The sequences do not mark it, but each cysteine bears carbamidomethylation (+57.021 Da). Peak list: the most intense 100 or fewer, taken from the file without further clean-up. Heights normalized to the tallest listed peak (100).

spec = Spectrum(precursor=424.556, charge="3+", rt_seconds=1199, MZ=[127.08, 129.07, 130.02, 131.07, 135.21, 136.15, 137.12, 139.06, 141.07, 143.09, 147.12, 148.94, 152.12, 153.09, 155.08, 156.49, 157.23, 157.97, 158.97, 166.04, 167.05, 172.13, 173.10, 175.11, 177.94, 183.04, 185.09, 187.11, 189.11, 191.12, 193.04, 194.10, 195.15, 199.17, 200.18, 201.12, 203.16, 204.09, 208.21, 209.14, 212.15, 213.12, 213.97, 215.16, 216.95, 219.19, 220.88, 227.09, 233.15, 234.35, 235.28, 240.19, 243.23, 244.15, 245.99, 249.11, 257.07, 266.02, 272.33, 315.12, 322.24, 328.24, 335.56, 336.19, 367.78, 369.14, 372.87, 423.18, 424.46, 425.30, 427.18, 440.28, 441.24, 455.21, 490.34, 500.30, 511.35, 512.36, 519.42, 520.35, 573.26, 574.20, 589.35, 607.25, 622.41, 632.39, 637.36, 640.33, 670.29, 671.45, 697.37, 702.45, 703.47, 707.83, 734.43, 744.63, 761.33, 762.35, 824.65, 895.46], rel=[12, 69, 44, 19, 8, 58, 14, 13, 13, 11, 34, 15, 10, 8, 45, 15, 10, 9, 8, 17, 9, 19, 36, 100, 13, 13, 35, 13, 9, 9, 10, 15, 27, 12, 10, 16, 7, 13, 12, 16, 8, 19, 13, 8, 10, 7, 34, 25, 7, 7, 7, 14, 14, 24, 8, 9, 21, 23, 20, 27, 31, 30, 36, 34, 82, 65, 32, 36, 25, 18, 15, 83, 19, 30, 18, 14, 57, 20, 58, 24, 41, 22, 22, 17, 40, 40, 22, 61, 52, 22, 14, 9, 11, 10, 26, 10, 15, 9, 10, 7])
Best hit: KM[Oxidation]TAALEAAGHR (prob. 0.99)
Chemical formula: C52H90N18O17S | Calculated mass: 1270.6452 Da | Bond coverage: 7 of 11 | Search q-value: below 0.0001 | Source protein: Prolyl oligopeptidase family protein (MSMEG_0899, A0QQW4) | Protein positions: 619-630 | Order not fixed by the main ion series: K1-T3, G10-H11
Ion assignments: 175.11 = y1, 369.14 = y3, 185.09 = y3++, 440.28 = y4, 220.88 = y4++, 511.35 = y5, 640.33 = y6, 895.46 = y9, 189.11 = b3++, 519.42 = b5, 632.39 = b6, 441.24 = y4 isotope, 512.36 = y5 isotope, 520.35 = b5 isotope

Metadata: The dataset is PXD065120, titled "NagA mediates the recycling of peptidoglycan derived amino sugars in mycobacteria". The sample originates from Mycolicibacterium smegmatis. Recorded for this sample: material: whole cells; medium: Middlebrook 7H9; time: mid-exponential phase (OD600 0.8); genotype: wild type. Cleavage enzyme: trypsin. Source instrument: Orbitrap Fusion. Fragment masses are of low resolution, good to about 0.5 m/z.